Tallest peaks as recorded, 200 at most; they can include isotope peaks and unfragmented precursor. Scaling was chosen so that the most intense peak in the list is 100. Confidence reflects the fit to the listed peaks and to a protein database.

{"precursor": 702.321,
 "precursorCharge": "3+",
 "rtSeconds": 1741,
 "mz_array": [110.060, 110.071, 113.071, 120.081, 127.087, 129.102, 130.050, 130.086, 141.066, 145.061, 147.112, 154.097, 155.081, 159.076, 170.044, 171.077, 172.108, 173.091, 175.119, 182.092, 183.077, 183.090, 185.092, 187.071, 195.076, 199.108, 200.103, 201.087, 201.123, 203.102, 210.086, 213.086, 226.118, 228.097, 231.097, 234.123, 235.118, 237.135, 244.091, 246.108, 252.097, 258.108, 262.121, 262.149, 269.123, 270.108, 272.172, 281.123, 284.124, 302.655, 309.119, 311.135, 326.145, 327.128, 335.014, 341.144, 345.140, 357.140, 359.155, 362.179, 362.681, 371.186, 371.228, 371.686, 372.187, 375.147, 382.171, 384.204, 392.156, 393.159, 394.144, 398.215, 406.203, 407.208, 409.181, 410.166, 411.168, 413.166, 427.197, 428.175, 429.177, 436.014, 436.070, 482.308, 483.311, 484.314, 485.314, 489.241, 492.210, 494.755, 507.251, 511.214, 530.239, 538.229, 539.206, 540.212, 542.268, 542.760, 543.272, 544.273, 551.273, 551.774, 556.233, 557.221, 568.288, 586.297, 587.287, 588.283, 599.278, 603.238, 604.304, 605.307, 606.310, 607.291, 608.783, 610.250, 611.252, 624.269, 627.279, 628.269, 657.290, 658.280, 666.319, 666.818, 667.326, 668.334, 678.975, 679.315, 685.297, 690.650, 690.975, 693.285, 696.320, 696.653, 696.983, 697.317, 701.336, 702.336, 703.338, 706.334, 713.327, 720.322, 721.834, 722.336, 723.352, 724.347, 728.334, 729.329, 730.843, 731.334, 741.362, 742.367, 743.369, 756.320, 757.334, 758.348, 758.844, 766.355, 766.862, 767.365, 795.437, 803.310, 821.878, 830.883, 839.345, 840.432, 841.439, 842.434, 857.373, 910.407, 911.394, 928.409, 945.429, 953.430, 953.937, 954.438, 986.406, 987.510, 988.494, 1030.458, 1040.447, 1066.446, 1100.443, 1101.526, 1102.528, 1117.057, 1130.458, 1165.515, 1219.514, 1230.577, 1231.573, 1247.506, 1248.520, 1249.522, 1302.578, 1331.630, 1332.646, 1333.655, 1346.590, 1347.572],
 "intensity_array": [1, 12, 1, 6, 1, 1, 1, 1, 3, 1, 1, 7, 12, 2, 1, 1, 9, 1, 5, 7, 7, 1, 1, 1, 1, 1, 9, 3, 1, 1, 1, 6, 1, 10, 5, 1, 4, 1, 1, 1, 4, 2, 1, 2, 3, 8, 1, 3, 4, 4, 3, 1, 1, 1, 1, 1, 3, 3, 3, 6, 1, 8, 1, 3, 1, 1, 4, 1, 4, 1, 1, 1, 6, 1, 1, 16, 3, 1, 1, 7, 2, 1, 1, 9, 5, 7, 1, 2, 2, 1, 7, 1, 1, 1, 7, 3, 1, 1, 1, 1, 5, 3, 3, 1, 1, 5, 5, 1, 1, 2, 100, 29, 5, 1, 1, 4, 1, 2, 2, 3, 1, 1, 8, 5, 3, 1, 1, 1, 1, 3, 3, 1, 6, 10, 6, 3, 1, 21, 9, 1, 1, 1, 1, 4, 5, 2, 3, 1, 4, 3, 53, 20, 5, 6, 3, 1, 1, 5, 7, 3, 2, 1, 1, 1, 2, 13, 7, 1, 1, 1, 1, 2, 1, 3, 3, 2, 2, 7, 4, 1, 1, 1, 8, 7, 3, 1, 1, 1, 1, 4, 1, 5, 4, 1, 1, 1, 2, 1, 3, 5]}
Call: QASGTEAETENFVHPTGSSR
ID confidence: very high, 99%
Elemental formula: C86H133N27O35
Calculated mass: 2103.9457 Da
Bonds covered: 14 of 19
Source protein: Muscarinic acetylcholine receptor M3 (CHRM3, P20309)
Protein's organism: Homo sapiens
Peak labels:
ion	m/z
y(6)	604.304
y(7)	741.362
y(6) M+1	605.307
y(7) M+1	742.367
y(8)	840.432
imm H	110.071
int. SGT-H2O	228.097
parent-H2O+++ M+1	696.653
b(2)	200.103
a(2)	172.108
b(11)-H2O	1100.443
y(7)++	371.186
b(3)-NH3	270.108
y(12)++	666.319
y(8) M+1	841.439
b(2)-NH3	183.077
y(5)	507.251
y(14)++ M+1	766.862
b(2)-H2O	182.092
b(5)-NH3	428.175
imm F	120.081
parent-H2O+++ M+2	696.983
y(7)-H2O++	362.179
b(8)-H2O	756.320
parent-H2O+++	696.320
int. TE-H2O	213.086
y(4)	406.203
y(6)-H2O	586.297
y(1)	175.119
b(12)-H2O	1247.506
y(7) M+2	743.369
y(6) M+2	606.310
y(14)++	766.355
y(7)-H2O	723.352
y(12)++ M+1	666.818
b(13)-NH3	1347.572
int. TE	231.097
y(10)++	551.273
int. HP	235.118
b(12)-H2O M+1	1248.520
y(13)++	730.843
y(11)	1230.577
y(6)++	302.655
y(18)++ M+1	953.937
int. TEN	345.140
y(18)++	953.430
b(13)-H2O	1346.590
parent-H2O+++ M+3	697.317
y(14)++ M+2	767.365
y(10)++ M+1	551.774
int. AS-H2O	141.066
b(6)-H2O	556.233
b(3)-H2O	269.123
int. GTEA	359.155
y(7)++ M+1	371.686
int. EA	201.087
b(10)-H2O	986.406
y(5)-H2O	489.241
b(5)-NH3 M+1	429.177
int. TENF	492.210
y(2)	262.149
y(18)++ M+2	954.438
int. AS	159.076
int. EN	244.091
y(13)-H2O++	721.834
int. VH	237.135
b(4)-NH3	327.128
y(11) M+1	1231.573
y(15)++	830.883
y(10)-H2O++	542.268
y(12)	1331.630
int. EA-CO	173.091
int. NF-CO	234.123
int. NF	262.121
int. SGT	246.108
b(6)-NH3	557.221
b(4)-H2O	326.145
b(5)-H2O	427.197
b(12)-H2O M+2	1249.522
y(10)-NH3++	542.760
int. FVH	384.204
y(15)-H2O++	821.878
y(7)-H2O++ M+1	362.681
int. SG	145.061
y(7)++ M+2	372.187
y(4) M+1	407.208
int. PT	199.108
int. TE-CO	203.102

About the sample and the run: This one is from Homo sapiens. Note that fragmentation was by HCD.